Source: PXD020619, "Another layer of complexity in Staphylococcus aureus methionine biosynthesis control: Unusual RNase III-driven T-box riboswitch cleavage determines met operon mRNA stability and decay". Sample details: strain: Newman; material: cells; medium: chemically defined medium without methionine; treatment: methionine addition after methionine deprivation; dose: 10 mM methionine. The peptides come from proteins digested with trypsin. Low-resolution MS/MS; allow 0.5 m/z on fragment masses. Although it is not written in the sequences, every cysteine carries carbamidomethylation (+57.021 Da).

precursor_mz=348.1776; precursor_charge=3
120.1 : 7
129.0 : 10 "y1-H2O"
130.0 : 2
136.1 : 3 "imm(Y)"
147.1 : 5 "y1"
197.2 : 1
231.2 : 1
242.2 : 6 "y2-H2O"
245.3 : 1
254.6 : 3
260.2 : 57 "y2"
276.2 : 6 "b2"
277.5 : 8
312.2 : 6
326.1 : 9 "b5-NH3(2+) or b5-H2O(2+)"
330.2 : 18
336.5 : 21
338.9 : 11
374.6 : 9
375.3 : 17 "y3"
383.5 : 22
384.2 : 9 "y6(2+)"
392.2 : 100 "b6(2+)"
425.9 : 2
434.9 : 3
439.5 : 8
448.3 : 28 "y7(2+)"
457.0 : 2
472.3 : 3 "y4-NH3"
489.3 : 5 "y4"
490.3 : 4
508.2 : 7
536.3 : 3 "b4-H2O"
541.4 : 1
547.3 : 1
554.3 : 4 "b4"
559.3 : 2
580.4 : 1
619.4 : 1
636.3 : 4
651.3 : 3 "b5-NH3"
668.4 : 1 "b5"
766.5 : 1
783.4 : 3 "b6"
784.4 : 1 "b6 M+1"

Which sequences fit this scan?
FKYDNDIK
Confidence in the match: confident, 99%

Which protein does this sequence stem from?
Probable glycine dehydrogenase (decarboxylating) subunit 2 (gcvPB, A6QH79), residues 311 to 318.